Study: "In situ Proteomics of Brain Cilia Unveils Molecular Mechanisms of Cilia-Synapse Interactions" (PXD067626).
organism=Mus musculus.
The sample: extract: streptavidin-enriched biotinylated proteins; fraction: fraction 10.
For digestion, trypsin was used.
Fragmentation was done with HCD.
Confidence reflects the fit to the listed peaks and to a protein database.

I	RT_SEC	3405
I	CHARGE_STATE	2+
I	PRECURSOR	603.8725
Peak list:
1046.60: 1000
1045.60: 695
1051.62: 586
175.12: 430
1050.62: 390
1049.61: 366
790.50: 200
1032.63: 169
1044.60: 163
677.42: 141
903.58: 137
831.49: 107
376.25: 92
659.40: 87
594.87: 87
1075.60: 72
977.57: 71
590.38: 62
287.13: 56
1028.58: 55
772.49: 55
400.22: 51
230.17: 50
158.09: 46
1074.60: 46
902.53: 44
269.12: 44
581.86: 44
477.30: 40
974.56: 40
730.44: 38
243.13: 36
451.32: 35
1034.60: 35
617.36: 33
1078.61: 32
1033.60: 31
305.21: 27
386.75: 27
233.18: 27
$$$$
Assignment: (+304.21)-ATLSLLER
Est. probability: 99%
PTMs: a TMTpro tag on the N-terminus
Chemical formula: C47[13C]7H96N12[15N]2O16
Mass error: +0.0 ppm
Explained intensity: 32%
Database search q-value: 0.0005
Residues whose order the peaks leave open: none
Peak labels:
mz,ion
158.09,y_1-NH3
175.12,y_1
287.13,y_2-NH3
305.21,cleaved tag
376.25,b_1
400.22,y_3-NH3
477.30,b_2
590.38,b_3
594.87,prec-H2O++
617.36,y_5
659.40,b_4-H2O
677.42,b_4
730.44,y_6
772.49,b_5-H2O
790.50,b_5
831.49,y_7
903.58,b_6
1032.63,b_7